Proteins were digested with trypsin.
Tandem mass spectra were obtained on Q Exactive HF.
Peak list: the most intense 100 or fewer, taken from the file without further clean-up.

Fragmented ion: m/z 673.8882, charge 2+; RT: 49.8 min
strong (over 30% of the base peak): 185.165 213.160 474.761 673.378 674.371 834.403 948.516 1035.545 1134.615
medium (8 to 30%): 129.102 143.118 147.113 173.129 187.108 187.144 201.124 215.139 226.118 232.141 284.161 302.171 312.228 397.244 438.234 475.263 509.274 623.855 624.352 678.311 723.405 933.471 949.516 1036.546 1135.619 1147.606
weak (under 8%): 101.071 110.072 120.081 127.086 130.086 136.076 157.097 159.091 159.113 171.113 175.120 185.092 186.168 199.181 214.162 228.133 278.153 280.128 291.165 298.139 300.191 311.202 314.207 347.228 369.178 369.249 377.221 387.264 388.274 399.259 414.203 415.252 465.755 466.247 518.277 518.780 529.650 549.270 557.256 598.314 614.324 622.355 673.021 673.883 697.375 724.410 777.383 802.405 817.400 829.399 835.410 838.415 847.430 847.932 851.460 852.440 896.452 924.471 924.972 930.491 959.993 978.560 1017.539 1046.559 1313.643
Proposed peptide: VIVSPQTLAFGSK - 99%
Modifications: none
Elemental formula: C62H103N15O18
Mass error: +1.0 ppm
Intensity explained: 62%
Backbone bonds with an ion: 10 of 12
Observed mass: 1345.762 Da
Residues the ladder does not order: V1-I2, G11-S12
Peak labels: 185.165 = a(2), 213.160 = b(2), 948.516 = y(9), 1134.615 = y(11), 474.761 = y(9) 2+, 1035.545 = y(10), 949.516 = y(9) 13C, 1135.619 = y(11) 13C, 284.161 = int(VSP), 475.263 = y(9) 2+ 13C, 509.274 = y(5), 1036.546 = y(10) 13C, 723.405 = y(7), 187.108 = int(VS), 397.244 = int(IVSP), 312.228 = b(3), 129.102 = y(1)-H2O, 438.234 = y(4), 187.144 = int(TL-CO), 226.118 = int(PQ), 147.113 = y(1), 215.139 = int(TL), 214.162 = b(2) 13C, 518.277 = y(10) 2+, 851.460 = y(8), 120.081 = Imm-F, 622.355 = y(6), 673.883 = precursor 2+, 291.165 = y(3), 399.259 = b(4), 101.071 = Imm-Q, 186.168 = a(2) 13C, 130.086 = y(1)-NH3, 465.755 = y(9)-H2O 2+, 300.191 = int(IVS), 159.113 = int(VS-CO), 185.092 = int(SP), 466.247 = y(9)-NH3 2+, 157.097 = int(SP-CO), 724.410 = y(7) 13C, 518.780 = y(10) 2+ 13C, 1017.539 = y(10)-H2O